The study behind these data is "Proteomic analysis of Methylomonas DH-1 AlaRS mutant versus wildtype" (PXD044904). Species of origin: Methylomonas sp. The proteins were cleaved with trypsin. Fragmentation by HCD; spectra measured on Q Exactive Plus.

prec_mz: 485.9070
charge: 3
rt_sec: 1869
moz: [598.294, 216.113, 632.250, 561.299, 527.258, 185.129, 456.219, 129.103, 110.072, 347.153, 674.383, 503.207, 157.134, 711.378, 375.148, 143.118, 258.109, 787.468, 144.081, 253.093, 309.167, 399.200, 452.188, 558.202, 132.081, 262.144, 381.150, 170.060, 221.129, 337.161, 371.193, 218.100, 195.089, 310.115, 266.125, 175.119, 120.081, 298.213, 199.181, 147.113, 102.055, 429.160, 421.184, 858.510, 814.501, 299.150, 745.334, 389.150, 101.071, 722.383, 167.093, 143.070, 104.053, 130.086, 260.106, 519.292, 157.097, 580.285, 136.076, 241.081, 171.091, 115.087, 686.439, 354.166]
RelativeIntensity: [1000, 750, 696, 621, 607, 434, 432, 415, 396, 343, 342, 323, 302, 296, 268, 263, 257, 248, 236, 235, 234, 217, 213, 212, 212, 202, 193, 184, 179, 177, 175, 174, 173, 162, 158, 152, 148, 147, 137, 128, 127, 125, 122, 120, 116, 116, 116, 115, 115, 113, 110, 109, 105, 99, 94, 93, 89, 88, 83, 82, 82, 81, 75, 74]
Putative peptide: (cam)-WMQELLAAGHDK [75%]; or something else [25%]
Assignments:
101.07  imm(Q)
102.06  imm(E)
104.05  imm(M)
110.07  imm(H)
129.10  y1-H2O
130.09  y1-NH3
147.11  y1
157.13  internal LA-CO
167.09  internal GH-CO
185.13  internal LA
195.09  internal GH
216.11  a1
253.09  internal HD
258.11  internal QE
260.11  internal MQ
266.13  internal AGH
298.21  internal LLA
310.12  internal GHD
337.16  internal AAGH
347.15  a2
371.19  internal QEL
375.15  b2
381.15  internal AGHD
389.15  internal MQE
399.20  y3
456.22  y4
503.21  b3
527.26  y5
580.29  y6-H2O
598.29  y6
632.25  b4
711.38  y7
745.33  b5